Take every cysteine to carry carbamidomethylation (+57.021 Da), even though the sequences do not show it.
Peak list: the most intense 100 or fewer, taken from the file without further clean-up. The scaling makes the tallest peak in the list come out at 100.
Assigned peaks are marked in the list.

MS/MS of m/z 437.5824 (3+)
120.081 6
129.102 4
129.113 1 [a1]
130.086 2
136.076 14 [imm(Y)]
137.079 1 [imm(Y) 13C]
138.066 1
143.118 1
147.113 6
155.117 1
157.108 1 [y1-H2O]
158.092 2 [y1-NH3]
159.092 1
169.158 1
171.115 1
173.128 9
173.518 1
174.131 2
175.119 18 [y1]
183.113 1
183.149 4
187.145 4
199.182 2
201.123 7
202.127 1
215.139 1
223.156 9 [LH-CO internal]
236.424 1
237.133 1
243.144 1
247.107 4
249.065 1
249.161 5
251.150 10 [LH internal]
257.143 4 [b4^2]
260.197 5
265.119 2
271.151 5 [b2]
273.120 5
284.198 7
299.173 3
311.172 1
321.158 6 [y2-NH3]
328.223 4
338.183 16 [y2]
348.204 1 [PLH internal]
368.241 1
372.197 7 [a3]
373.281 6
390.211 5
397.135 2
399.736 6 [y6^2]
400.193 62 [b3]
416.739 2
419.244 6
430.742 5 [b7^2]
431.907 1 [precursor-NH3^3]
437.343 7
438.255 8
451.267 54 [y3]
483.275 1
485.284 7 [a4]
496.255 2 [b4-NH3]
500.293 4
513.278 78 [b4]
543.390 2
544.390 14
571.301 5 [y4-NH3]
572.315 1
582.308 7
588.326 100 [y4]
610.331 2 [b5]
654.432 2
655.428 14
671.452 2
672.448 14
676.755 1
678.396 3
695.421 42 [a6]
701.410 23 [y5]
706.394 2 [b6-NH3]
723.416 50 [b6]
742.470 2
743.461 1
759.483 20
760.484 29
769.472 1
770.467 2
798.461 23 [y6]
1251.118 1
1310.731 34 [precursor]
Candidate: RNELPLHIYR [confident]
Mods: none | Share of listed intensity explained: 70% | Order not fixed by the main ion series: R1-N2

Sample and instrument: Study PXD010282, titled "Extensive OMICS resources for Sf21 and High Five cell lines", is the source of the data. The study covers Spodoptera frugiperda and Trichoplusia ni. Sample conditions: strain: High Five; material: cells; extract: tryptic peptides, high pH reversed-phase prefractionated; method: MaxQuant Andromeda peak list, HCD FTMS. The sample was digested using trypsin. Multiply charged fragments may be listed at their singly charged m/z, since the data were charge-deconvoluted.